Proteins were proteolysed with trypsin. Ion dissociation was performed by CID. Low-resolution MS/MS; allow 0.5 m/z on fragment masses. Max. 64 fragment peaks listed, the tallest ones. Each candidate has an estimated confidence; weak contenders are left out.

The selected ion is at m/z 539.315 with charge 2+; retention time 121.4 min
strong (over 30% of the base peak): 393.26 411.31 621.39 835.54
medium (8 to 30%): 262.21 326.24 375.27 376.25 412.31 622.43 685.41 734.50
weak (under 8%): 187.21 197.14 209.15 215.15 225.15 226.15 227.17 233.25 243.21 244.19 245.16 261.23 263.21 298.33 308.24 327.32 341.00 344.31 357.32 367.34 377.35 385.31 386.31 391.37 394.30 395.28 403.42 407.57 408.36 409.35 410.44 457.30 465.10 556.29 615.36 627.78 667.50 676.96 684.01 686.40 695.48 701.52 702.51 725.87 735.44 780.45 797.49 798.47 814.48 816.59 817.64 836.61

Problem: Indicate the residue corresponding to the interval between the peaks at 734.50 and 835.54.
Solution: They sit 101.04 apart, and that matches threonine (T) (residue mass 101.05).

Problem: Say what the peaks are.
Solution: y2 +DK = 262.21, y3 +L = 375.27, y5 +VF = 621.39, y6 +L = 734.50, y7 +T = 835.54, b2 +EL = 243.21, b4 +TL = 457.30, b5 +V = 556.29, y2-NH3 = 245.16, b2-H2O = 225.15, b2-NH3 = 226.15, b3-H2O = 326.24, b6-H2O = 685.41, b7-H2O = 798.47, a2 = 215.15, y5 13C = 622.43, b6-H2O 13C = 686.40, y6 13C = 735.44, y7 13C = 836.61

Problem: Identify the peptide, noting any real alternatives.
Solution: ELTLVFLDK - 99%

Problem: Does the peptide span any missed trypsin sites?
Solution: No site was missed.

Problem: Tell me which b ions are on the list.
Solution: b2, b4 and b5.